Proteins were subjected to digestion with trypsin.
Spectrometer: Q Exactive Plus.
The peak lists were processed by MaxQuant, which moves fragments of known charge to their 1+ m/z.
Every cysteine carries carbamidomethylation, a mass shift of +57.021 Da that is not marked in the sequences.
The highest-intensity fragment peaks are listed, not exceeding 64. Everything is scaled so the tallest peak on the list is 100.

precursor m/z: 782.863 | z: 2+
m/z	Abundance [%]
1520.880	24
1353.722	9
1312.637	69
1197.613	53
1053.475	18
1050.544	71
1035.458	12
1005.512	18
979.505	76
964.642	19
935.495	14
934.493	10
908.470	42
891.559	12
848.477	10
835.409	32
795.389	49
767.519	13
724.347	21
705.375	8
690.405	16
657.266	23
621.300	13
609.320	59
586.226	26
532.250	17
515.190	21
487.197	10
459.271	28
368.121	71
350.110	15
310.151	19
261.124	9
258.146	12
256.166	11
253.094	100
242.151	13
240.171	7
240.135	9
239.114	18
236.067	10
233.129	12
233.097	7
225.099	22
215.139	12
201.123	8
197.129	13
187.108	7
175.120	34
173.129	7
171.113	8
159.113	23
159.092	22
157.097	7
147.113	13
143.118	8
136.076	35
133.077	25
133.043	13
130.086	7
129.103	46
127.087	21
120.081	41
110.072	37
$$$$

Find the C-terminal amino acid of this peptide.
The residue is arginine (R).

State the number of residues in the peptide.
14 amino acid residues.

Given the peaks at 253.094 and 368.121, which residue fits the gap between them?
Measured gap 115.027 versus residue mass 115.027: a match to aspartate (D).

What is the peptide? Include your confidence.
#1 DHDFAAIADFGMVR, 99%

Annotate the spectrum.
m/z 175.120: y1
m/z 609.320: y5
m/z 724.347: y6
m/z 795.389: y7
m/z 908.470: y8
m/z 979.505: y9
m/z 1050.544: y10
m/z 1197.613: y11
m/z 1312.637: y12
m/z 253.094: b2
m/z 368.121: b3
m/z 515.190: b4
m/z 586.226: b5
m/z 657.266: b6
m/z 350.110: b3-H2O
m/z 225.099: a2
m/z 487.197: a4
m/z 256.166: int AAI
m/z 110.072: immonium H
m/z 120.081: immonium F

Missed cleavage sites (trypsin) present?
Count: 0.